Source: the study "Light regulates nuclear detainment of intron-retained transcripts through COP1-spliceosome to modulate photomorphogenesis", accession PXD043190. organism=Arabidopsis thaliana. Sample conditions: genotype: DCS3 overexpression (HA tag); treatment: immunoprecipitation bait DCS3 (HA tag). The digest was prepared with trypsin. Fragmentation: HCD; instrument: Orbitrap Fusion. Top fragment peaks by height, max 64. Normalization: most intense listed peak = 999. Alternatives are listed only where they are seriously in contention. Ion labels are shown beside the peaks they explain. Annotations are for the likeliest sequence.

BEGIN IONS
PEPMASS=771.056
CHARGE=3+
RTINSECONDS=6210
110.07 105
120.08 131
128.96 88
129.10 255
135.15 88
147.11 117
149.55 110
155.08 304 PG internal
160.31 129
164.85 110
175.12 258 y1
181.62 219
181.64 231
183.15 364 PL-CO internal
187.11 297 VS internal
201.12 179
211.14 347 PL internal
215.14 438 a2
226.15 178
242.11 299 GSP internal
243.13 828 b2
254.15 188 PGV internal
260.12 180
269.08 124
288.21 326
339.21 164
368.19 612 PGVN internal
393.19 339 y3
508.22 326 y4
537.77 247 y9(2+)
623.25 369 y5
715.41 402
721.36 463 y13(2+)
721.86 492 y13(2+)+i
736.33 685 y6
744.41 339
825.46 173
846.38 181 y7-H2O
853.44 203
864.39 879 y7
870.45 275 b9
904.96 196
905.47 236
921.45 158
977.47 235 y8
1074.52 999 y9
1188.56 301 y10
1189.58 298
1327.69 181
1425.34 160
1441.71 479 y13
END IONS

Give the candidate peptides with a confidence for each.
LEVSSGSPLPGVNPLQLDDSMR
Estimated confidence: 99%

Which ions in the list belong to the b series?
b2 and b9.

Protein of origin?
EGY2 (AXX17_At5g05240, A0A178UT70), residues 128 to 149 (not unique: other genes encoding it, 2).